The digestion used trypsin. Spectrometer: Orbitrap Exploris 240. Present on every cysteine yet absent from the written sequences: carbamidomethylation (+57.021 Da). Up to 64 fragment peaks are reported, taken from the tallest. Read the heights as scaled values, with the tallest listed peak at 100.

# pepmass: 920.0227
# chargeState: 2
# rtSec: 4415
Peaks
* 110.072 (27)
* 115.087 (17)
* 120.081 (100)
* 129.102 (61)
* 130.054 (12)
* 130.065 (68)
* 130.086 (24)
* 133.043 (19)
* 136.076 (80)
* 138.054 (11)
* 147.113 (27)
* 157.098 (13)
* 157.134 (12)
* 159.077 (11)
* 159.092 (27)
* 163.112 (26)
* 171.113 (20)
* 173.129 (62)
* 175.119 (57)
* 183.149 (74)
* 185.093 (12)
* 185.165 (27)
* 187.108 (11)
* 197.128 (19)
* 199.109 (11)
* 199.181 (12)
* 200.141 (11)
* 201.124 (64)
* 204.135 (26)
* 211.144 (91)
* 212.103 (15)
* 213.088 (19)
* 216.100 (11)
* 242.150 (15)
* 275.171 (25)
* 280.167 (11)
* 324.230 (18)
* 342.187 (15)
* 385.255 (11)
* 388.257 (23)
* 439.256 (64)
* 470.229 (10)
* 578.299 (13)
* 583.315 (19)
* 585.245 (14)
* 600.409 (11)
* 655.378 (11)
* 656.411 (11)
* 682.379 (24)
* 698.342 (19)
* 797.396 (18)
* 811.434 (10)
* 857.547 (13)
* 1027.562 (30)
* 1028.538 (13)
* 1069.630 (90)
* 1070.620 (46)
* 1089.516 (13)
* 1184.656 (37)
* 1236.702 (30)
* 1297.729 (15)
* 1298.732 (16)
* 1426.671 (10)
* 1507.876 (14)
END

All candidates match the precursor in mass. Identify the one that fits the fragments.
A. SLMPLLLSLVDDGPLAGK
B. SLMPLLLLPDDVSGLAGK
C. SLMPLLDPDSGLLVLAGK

Candidate C: SLMPLLDPDSGLLVLAGK.

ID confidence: 0.99
Interpreted peaks: 147.113 y1+, 204.135 y2+, 275.171 y3+, 388.257 y4+, 600.409 y6+, 857.547 y9+, 1069.630 y11+, 1184.656 y12+, 1297.729 y13+, 1507.876 y15+, 201.124 b2+, 129.102 y1-H2O+, 130.086 y1-NH3+, 187.108 y2-NH3+, 173.129 a2+, 242.150 internal-LAG, 324.230 internal-PLL, 342.187 internal-LMP, 439.256 internal-PLLD, 470.229 internal-PDSGL, 1298.732 y13+ M+1